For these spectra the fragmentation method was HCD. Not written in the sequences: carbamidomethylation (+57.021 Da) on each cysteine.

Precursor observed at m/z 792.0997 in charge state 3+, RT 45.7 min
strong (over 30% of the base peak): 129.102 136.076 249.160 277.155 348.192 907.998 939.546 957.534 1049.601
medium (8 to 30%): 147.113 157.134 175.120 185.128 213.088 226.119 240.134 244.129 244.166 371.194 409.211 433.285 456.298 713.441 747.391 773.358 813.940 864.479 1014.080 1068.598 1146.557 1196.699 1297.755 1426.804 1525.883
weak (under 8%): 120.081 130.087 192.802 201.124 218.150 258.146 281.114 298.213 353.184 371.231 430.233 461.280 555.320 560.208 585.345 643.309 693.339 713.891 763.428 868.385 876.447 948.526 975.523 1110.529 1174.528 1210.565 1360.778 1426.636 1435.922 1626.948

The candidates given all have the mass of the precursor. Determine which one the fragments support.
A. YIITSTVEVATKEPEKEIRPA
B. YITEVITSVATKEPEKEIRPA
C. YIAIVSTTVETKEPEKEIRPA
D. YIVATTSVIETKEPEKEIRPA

C = YIAIVSTTVETKEPEKEIRPA. Matching b and y ions: 4 for A, 4 for B, 11 for C and 6 for D.

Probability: 99%
Labelled peaks:
136.076	imm Y
249.160	a(2)
277.155	b(2)
298.213	internal IAI
348.192	b(3)
371.231	internal KEI
433.285	a(4)
456.298	y(4)
461.280	b(4)
585.345	y(5)
713.441	y(6)
713.891	y(12)^2+
763.428	y(13)^2+
813.940	y(14)^2+
864.479	y(15)^2+
907.998	y(16)^2+
939.546	y(8)
948.526	b(9)
957.534	y(17)^2+
1014.080	y(18)^2+
1049.601	y(19)^2+
1068.598	y(9)
1196.699	y(10)